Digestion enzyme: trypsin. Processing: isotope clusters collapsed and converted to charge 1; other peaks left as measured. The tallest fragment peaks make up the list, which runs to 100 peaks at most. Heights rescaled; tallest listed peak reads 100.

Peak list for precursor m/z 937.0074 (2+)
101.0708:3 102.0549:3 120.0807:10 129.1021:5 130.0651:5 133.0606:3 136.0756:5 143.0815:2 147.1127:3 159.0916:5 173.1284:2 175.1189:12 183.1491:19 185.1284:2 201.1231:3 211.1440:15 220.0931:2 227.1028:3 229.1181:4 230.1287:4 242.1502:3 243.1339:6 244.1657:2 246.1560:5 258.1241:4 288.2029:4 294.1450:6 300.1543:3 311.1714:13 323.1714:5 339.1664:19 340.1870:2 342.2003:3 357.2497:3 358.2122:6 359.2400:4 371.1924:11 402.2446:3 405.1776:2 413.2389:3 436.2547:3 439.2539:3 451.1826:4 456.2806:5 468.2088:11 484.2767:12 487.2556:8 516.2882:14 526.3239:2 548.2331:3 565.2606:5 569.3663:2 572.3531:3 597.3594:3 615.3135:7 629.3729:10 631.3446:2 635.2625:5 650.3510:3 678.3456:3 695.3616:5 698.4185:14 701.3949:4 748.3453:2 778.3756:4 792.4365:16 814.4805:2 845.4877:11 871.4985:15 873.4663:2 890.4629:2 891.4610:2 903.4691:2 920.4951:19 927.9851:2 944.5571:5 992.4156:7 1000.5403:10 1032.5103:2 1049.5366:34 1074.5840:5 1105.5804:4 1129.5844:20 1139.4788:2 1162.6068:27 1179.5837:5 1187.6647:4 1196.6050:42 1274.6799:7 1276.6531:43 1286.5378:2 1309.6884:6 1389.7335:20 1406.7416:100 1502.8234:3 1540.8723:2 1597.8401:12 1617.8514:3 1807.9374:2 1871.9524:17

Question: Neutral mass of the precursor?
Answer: 1872.000 Da, calculated as (m/z − 1.00728) × 2.

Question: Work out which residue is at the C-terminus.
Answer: Arginine (R)

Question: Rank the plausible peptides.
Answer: AALDLLFEEGLENVIAR - 99%

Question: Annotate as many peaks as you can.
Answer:
102.0549  immonium E
120.0807  immonium F
143.0815  b2
175.1189  y1
246.1560  y2
300.1543  int ALD
342.2003  int LDL
359.2400  y3
371.1924  b4
413.2389  int ALDL
436.2547  y8^2
456.2806  a5
484.2767  b5
569.3663  a6
572.3531  y5
597.3594  b6
701.3949  y6
814.4805  y7
871.4985  y8
873.4663  b8
1000.5403  y9
1129.5844  y10
1276.6531  y11
1389.7335  y12
1502.8234  y13
1617.8514  y14

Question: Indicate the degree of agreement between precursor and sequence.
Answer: That is an error of +0.5 ppm, since the calculated m/z is 937.0069.

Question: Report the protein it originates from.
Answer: alanine--glyoxylate transaminase (LOC104225772, A0A1U7WMP7, Nicotiana sylvestris), residues 261 to 277; number of other genes with the same peptide: 1.

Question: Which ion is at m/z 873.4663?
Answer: m/z 873.4663 is due to b8, that is, the first 8 residues (AALDLLFE), charge 1+.

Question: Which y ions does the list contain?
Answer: y1, y2, y3, y5, y6, y7, y8, y9, y10, y11, y12, y13 and y14.